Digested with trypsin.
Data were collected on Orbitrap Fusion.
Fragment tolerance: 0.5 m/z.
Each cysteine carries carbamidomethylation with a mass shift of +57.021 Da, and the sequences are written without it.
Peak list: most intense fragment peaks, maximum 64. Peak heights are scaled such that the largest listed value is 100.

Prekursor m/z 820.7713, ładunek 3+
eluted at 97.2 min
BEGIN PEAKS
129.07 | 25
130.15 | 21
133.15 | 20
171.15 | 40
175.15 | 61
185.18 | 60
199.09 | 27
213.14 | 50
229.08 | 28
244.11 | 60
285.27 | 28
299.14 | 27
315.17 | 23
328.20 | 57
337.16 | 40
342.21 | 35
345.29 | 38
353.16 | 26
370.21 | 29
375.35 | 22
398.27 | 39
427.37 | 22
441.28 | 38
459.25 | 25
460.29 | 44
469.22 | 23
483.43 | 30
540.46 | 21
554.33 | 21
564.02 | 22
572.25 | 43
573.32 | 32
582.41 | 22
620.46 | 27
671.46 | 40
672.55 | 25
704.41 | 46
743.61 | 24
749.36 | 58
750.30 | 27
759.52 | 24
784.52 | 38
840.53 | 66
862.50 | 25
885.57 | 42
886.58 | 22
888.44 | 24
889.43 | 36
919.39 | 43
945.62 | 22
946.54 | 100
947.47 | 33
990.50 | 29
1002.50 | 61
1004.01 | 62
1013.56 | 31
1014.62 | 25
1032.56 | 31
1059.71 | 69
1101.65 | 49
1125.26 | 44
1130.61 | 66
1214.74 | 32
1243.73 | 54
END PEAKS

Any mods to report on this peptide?
No.

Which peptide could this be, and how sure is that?
HAGAPWEIGLADTQQTLVLNGLR [firm, 99%]

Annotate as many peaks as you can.
y1	175.15
b7	749.36
b9++	460.29
y5	572.25
b9	919.39
y8	885.57
y6	671.46
b4	337.16
y7	784.52
y3	345.29
y4-H2O	441.28
y9	1013.56
b10	1032.56
b7 13C	750.30
b8	862.50
y9 13C	1014.62
y4	459.25
y8 13C	886.58
b7++	375.35
y5-H2O	554.33

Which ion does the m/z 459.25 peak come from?
The peak at m/z 459.25 comes from y4, that is, the last 4 residues (NGLR), charge 1+.

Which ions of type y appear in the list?
y1, y3, y4, y5, y6, y7, y8 and y9.